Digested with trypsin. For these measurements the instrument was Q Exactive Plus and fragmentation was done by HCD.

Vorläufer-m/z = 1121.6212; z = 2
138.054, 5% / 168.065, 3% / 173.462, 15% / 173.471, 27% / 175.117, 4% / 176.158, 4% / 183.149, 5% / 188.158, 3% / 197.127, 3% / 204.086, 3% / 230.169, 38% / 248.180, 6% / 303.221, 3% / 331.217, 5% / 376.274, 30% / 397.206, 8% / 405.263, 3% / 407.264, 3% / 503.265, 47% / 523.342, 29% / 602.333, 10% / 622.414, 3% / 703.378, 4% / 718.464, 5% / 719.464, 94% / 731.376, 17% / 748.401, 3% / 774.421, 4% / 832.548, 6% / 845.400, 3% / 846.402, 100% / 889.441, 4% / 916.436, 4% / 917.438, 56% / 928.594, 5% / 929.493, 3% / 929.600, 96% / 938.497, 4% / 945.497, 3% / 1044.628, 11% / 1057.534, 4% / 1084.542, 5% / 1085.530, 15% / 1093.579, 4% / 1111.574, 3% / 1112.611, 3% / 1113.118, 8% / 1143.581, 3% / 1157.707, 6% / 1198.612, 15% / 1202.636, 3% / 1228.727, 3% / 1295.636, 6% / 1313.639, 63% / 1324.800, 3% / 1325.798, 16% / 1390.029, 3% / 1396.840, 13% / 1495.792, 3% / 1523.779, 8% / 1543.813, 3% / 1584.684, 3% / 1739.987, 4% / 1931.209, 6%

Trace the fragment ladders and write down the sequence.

A precursor at m/z 1121.6212 with charge 2+ means a neutral mass of 2241.228 Da.

y series, C-terminal residue first, counted from water plus a proton (19.018):
y1 376.274: +357.256 = K(+229.16)
y2 523.342: +147.068 = F
y3 622.414: +99.072 = V
y4 719.464: +97.050 = P
y5 832.548: +113.084 = L/I
y6 929.600: +97.052 = P
y7 1044.628: +115.028 = D
y8 1157.707: +113.079 = L/I
y10 1325.798: +168.091 = a mass that would fit A + P
y11 1396.840: +71.042 = A
y? 1739.987: +343.147 = residues left unassigned
From: last y ion; to: whole peptide (MH+); difference: 502.25 = residues left unassigned

In the b series, reading runs from the N-terminus and begins at a proton (1.007):
b1 331.217: +330.210 = T with the terminal +229.16
b3 503.265: +172.048 = a mass that would fit D + G
b4 602.333: +99.068 = V
b5 731.376: +129.043 = E
b6 846.402: +115.026 = D
b7 917.438: +71.036 = A
b9 1085.530: +168.092 = a mass that would fit A + P
b10 1198.612: +113.082 = L/I
b11 1313.639: +115.027 = D
b13 1523.779: +210.140 = a mass that would fit L/I + P

These singly charged ions give only part of the sequence: (tmt)-T<gap 172.048>VEDA<gap 168.092>LDPLPVFK(tmt). L stands for leucine or isoleucine, which have the same mass.

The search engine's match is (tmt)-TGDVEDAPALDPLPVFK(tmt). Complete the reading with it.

- GD: calculated 172.048, observed 172.048
- PA: calculated 168.090, observed 168.092
Total: 2241.230 Da calculated, 2241.228 Da from the precursor.

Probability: 0.99
Annotation:
y1 +K(tmt): 376.274
y2 +F: 523.342
y3 +V: 622.414
y4 +P: 719.464
y5 +L: 832.548
y6 +P: 929.600
y7 +D: 1044.628
y8 +L: 1157.707
y10 +PA: 1325.798
y11 +A: 1396.840
y14 +VED: 1739.987
b1 +(tmt)-T: 331.217
b3 +GD: 503.265
b4 +V: 602.333
b5 +E: 731.376
b6 +D: 846.402
b7 +A: 917.438
b9 +PA: 1085.530
b10 +L: 1198.612
b11 +D: 1313.639
b13 +PL: 1523.779
b11-H2O: 1295.636
a1: 303.221
a5: 703.378
a7: 889.441
a9: 1057.534
parent-H2O 2+: 1112.611
PV internal: 197.127
PALD internal: 397.206
PLPV internal: 407.264
tag ion: 230.169